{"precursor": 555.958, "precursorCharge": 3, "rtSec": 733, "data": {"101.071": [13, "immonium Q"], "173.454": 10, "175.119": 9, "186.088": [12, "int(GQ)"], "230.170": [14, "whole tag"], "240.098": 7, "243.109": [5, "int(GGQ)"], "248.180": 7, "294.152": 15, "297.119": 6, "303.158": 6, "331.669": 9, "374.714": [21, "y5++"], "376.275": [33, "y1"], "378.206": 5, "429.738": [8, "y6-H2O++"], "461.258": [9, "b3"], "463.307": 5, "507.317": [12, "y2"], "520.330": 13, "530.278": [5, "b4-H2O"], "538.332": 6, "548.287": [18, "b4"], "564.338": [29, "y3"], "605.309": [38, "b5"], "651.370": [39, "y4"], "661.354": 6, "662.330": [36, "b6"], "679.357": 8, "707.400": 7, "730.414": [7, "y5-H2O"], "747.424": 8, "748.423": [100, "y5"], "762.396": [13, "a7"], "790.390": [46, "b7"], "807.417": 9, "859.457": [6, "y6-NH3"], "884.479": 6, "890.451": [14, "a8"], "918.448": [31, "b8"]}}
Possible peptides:
1. [TMT6plex]-SGSSGGQQPSGMK[TMT6plex]: 99%
Molecular formula: C62[13C]8H118N18[15N]2O24S
Intensity explained: 78%
Bonds covered: 10 of 12
Protein: MICOS complex subunit MIC25 (CHCHD6, Q9BRQ6)
Species: Homo sapiens
Stretches of unproven order: S1-S3

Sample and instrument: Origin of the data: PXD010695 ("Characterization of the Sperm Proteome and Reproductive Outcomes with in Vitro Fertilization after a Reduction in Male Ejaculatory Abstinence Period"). The origin of the sample is Homo sapiens. The proteins underwent trypsin digestion. The instrument was Orbitrap Fusion, and the fragmentation method was HCD.